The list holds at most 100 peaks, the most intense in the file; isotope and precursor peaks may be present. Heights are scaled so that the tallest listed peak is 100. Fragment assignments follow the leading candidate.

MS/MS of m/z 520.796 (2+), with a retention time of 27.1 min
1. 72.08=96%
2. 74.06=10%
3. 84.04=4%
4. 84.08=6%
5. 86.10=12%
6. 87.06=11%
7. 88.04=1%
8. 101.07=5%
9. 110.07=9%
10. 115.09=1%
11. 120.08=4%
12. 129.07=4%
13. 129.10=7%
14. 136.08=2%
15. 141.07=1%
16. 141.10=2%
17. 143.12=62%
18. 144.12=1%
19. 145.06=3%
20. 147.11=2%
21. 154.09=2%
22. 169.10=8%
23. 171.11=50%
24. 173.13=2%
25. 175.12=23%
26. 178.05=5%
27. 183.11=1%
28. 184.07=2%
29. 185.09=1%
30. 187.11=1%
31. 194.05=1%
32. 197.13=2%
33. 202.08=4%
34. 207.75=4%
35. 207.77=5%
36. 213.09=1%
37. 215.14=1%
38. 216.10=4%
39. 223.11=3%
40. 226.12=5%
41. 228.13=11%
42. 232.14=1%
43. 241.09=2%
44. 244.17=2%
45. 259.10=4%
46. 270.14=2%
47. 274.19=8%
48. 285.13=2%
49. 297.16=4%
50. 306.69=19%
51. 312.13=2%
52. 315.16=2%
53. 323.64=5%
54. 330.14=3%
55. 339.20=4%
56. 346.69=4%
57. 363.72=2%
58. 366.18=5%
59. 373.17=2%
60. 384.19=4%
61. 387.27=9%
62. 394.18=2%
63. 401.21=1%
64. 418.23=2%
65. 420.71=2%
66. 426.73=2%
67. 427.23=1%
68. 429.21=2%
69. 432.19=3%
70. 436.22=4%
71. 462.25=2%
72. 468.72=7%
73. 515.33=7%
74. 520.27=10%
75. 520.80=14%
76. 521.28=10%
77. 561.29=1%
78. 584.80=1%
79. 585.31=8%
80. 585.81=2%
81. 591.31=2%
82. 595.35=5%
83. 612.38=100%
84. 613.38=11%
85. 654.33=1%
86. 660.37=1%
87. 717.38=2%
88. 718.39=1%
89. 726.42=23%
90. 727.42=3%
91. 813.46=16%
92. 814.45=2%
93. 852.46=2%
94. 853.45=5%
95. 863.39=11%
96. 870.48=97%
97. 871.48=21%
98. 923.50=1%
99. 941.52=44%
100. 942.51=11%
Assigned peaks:
* 175.12 = y1 +R
* 274.19 = y2 +V
* 387.27 = y3 +L
* 515.33 = y4 +Q
* 612.38 = y5 +P
* 306.69 = y5++
* 726.42 = y6 +N
* 363.72 = y6++
* 813.46 = y7 +S
* 870.48 = y8 +G
* 941.52 = y9 +A
* 171.11 = b2 +VA
* 228.13 = b3 +G
* 315.16 = b4 +S
* 429.21 = b5 +N
* 595.35 = y5-NH3
* 853.45 = y8-NH3
* 923.50 = y9-H2O
* 297.16 = b4-H2O
* 143.12 = a2
* 520.80 = precursor++
* 129.07 = internal-AG
* 145.06 = internal-GS
* 184.07 = internal-SN-H2O
* 202.08 = internal-SN
* 216.10 = internal-AGS
* 226.12 = internal-PQ
* 241.09 = internal-GSN-H2O
* 259.10 = internal-GSN
* 330.14 = internal-AGSN
* 339.20 = internal-PQL
* 72.08 = imm. V
* 84.04 = imm. Q-NH3
* 86.10 = imm. L/I
* 87.06 = imm. N
* 101.07 = imm. Q
* 144.12 = a2 iso1
* 613.38 = y5 iso1
* 727.42 = y6 iso1
* 871.48 = y8 iso1
* 942.51 = y9 iso1
Hits: {"VAGSNPQLVR": "almost certain"}
Modified residues: none | Molecular formula: C44H77N15O14 | Calculated mass: 1039.5774 Da | Protein: Prephenate dehydrogenase (RAM_01570, A0A9R0NQK3) | Residues: 213-222 | Species: Amycolatopsis mediterranei | Neutral mass: 1039.577 Da

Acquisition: The sample was prepared from Amycolatopsis mediterranei S699. Cells lysed in SDS/DTT buffer with heat-freeze cycles and bead beating, acetone/TCA precipitation, trypsin digestion (in-solution or in-gel), nanoLC C18 reversed-phase with data-dependent MS/MS on an Orbitrap. Sample conditions: material: cells. Protease used: trypsin. Instrument used: Q Exactive.